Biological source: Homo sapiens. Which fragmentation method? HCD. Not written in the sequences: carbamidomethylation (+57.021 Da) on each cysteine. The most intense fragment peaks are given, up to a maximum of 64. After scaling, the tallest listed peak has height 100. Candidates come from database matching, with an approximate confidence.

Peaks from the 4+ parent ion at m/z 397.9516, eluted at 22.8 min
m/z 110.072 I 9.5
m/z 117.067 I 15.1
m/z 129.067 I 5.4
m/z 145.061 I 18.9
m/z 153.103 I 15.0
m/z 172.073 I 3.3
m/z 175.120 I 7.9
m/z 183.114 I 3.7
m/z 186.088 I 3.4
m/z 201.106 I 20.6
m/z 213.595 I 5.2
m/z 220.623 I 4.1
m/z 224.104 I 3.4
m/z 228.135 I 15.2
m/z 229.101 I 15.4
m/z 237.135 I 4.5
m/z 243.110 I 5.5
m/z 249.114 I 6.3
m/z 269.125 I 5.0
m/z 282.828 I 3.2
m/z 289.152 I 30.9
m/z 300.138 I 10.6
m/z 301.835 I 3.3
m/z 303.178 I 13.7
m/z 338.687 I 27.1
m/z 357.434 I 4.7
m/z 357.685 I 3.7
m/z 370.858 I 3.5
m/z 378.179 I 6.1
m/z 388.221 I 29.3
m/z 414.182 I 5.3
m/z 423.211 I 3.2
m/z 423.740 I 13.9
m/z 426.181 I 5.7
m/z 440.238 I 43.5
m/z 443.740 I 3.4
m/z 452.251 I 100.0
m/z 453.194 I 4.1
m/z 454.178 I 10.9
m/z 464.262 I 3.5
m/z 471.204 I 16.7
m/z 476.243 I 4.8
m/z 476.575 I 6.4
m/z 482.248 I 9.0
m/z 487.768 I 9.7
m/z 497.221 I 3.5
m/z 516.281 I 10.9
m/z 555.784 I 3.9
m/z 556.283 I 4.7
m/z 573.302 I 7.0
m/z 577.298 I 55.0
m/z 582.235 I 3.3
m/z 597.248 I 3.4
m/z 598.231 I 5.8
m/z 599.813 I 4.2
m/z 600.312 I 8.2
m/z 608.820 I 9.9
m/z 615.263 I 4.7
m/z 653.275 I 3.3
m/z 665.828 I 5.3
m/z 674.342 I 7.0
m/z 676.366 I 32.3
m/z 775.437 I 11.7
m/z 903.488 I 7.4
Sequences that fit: {"GSPMANGAGAVVHHQR": "99%"}
Chemical formula: C65H105N25O20S; Calculated monoisotopic mass: 1587.7688 Da; Explained intensity: 86%; Neutral mass: 1587.777 Da; Stretches of unproven order: G1-S2
Labelled peaks:
110.072 imm. H
117.067 a2
129.067 int(GA)
145.061 b2
172.073 int(NG)
175.120 y1
186.088 int(AN)
201.106 int(PM-CO)
220.623 y3++
224.104 b3-H2O
228.135 int(GAV)
229.101 int(PM)
237.135 int(VH)
243.110 int(ANG)
282.828 y7+++
289.152 y4++
300.138 int(PMA)
301.835 y8+++
303.178 y2
338.687 y5++
388.221 y6++
414.182 int(PMAN)
423.211 y3-NH3
423.740 y7++
426.181 b5-H2O
440.238 y3
443.740 y8-NH3++
452.251 y8++
471.204 int(PMANG)
482.248 y14+++
487.768 y9++
516.281 y10++
573.302 y11++
577.298 y4
597.248 b7-H2O
598.231 b7-NH3
600.312 y12-NH3++
608.820 y12++
615.263 b7
665.828 y13-NH3++
674.342 y13++
676.366 y5
775.437 y6
903.488 y8